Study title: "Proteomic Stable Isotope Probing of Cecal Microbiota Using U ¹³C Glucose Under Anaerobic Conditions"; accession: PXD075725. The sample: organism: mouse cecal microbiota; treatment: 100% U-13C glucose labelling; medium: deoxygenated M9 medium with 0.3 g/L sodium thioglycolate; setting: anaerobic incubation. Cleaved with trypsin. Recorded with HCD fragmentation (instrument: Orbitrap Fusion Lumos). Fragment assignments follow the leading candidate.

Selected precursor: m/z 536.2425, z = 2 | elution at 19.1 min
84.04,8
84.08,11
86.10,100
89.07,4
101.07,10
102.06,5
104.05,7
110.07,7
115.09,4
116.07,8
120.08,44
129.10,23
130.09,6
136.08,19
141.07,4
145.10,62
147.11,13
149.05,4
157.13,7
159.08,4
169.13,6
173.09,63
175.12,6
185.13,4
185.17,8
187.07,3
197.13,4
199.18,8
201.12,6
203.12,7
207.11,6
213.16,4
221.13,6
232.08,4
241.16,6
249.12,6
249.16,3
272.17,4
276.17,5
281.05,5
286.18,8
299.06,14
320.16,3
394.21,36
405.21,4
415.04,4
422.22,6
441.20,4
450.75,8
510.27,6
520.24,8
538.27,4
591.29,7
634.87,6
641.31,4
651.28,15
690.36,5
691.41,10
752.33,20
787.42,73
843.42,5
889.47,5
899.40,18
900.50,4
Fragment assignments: 84.04 Imm-E-H2O | 102.06 Imm-E | 104.05 Imm-M | 120.08 Imm-F | 145.10 a2 | 173.09 b2 | 175.12 y1 | 276.17 y2 | 320.16 b3 | 405.21 y3 | 441.20 y7-H2O 2+ | 520.24 y4 | 651.28 y5 | 752.33 y6 | 899.40 y7
Putative IDs: {"TAFTMDETR": "near certain"}
Modified residues: none; Chemical formula: C44H70N12O17S; Theoretical neutral mass: 1070.4703 Da; Precursor neutral mass: 1070.470 Da; Stretches of unproven order: T1-A2
Further peaks fit a co-eluting peptide: TAIPVQNAMK/2 at m/z 536.79, with 147.11 y1 | 286.18 b3 | 591.29 y5 | 690.36 y6 | 787.42 y7 | 900.50 y8